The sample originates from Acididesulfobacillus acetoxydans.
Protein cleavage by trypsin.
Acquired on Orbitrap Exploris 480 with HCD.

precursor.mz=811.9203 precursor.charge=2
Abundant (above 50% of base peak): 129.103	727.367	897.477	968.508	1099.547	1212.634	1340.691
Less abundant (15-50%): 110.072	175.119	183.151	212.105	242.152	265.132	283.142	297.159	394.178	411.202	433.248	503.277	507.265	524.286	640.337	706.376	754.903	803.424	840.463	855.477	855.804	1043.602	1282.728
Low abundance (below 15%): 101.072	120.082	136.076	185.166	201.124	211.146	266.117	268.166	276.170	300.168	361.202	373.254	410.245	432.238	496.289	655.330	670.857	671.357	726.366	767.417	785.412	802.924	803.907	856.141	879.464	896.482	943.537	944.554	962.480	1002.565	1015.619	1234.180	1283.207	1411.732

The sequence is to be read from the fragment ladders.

Given a precursor m/z of 811.9203 and a charge of 2+, the neutral mass equals 1621.826 Da.

Beginning at water plus a proton (19.018), read the y ions from the C-terminus:
y1 175.119: +156.101 = R
y2 361.202: +186.083 = W
y3 432.238: +71.036 = A
y4 503.277: +71.039 = A
y5 640.337: +137.060 = H
y6 727.367: +87.030 = S
y7 840.463: +113.096 = L/I
y8 897.477: +57.014 = G
y9 968.508: +71.031 = A
y10 1099.547: +131.039 = M
y11 1212.634: +113.087 = L/I
y12 1340.691: +128.057 = Q
y13 1411.732: +71.041 = A
Last y -> MH+ (whole peptide): 211.10 = possibly N + P

b series, N-terminal end first, starting from the mass of a proton (1.007):
b2 212.105: +211.098 = possibly N + P
b3 283.142: +71.037 = A
b4 411.202: +128.060 = Q
b5 524.286: +113.084 = L/I
b6 655.330: +131.044 = M
b7 726.366: +71.036 = A
b9 896.482: +170.116 = possibly A + V, or G + L/I

From these steps alone: <211.098>AQLMAGLSHAAWR. Any L could be I.

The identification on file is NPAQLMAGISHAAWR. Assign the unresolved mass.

- NP: calculated 211.096, observed 211.098
Peptide mass: 1621.815 Da (calculated).

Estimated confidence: near certain
Assigned peaks: 101.072: imm(Q) | 110.072: imm(H) | 175.119: y_1+ | 201.124: internal IS | 212.105: b_2+ | 242.152: internal QL | 265.132: b_3-H2O+ | 266.117: b_3-NH3+ | 283.142: b_3+ | 297.159: internal PAQ | 361.202: y_2+ | 394.178: b_4-NH3+ | 410.245: internal PAQL | 411.202: b_4+ | 432.238: y_3+ | 496.289: a_5+ | 503.277: y_4+ | 507.265: b_5-NH3+ | 524.286: b_5+ | 640.337: y_5+ | 655.330: b_6+ | 670.857: y_12++ | 671.357: y_12++ 13C | 706.376: y_13++ | 726.366: b_7+ | 727.367: y_6+ | 754.903: y_14++ | 802.924: precursor-H2O++ | 803.424: precursor-H2O++ 13C | 840.463: y_7+ | 879.464: y_8-H2O+ | 896.482: b_9+ | 897.477: y_8+ | 968.508: y_9+ | 1099.547: y_10+ | 1212.634: y_11+ | 1340.691: y_12+ | 1411.732: y_13+